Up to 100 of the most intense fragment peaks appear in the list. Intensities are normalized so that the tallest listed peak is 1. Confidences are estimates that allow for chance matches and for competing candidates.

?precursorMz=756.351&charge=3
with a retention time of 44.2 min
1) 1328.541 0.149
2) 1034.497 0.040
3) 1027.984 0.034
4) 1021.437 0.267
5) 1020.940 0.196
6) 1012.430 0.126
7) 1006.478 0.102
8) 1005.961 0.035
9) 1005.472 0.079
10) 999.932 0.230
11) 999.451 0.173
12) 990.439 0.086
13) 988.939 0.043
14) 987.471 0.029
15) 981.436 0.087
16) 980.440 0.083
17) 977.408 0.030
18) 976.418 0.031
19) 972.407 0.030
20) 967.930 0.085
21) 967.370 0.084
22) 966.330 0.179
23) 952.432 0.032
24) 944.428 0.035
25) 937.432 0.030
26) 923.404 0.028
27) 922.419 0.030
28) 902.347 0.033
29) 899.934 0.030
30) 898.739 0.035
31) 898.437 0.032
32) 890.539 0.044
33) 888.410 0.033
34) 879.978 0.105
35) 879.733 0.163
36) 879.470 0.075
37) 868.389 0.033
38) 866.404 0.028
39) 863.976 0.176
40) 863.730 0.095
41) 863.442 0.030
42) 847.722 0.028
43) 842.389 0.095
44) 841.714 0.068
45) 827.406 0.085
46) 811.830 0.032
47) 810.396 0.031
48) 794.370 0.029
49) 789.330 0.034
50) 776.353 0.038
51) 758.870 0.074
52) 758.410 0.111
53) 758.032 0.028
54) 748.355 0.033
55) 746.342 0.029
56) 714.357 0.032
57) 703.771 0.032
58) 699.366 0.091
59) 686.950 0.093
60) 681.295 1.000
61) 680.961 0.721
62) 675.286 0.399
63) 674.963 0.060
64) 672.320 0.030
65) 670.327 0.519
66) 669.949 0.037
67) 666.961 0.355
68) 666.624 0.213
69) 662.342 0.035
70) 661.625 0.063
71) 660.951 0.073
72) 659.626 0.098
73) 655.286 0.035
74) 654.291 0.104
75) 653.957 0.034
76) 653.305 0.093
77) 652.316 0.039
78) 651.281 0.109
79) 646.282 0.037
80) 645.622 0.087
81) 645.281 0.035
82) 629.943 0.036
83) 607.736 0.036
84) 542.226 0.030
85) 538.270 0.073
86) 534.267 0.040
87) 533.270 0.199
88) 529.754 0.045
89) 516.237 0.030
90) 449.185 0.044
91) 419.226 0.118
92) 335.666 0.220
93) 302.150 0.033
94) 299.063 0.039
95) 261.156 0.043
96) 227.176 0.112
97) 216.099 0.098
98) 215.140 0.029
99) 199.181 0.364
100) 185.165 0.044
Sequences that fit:
* IIPGFM[Oxidation]C[Carbamidomethyl]QGGDFTR[Deamidated]HNGTGGK: 40%
* none of these: 60%
Precursor neutral mass: 2266.031 Da
Peak assignments:
| m/z | ion |
|---|---|
| 261.156 | y3 |
| 419.226 | y5 |
| 533.270 | y6 |
| 670.327 | y7 |
| 335.666 | y7 2+ |
| 827.406 | y8 |
| 538.270 | y10 2+ |
| 972.407 | y18 2+ |
| 1020.940 | y19 2+ |
| 680.961 | y19 3+ |
| 227.176 | b2 |
| 516.237 | y6-NH3 |
| 652.316 | y7-H2O |
| 653.305 | y7-NH3 |
| 810.396 | y8-NH3 |
| 529.754 | y10-NH3 2+ |
| 988.939 | y19-CH4SO 2+ |
| 1012.430 | y19-NH3 2+ |
| 944.428 | b17-H2O 2+ |
| 199.181 | a2 |
| 216.099 | int GTG |
| 302.150 | int PGF |
| 449.185 | int PGFM[Oxidation] |
| 681.295 | y19 3+ 13C |
| 1021.437 | y19 2+ 13C |

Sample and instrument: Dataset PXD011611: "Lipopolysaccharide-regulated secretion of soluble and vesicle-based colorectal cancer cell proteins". Species of origin: Homo sapiens. Experimental condition: health: colorectal cancer. Protein digestion was performed with trypsin. The instrument in this experiment was Q Exactive; ions were fragmented by HCD.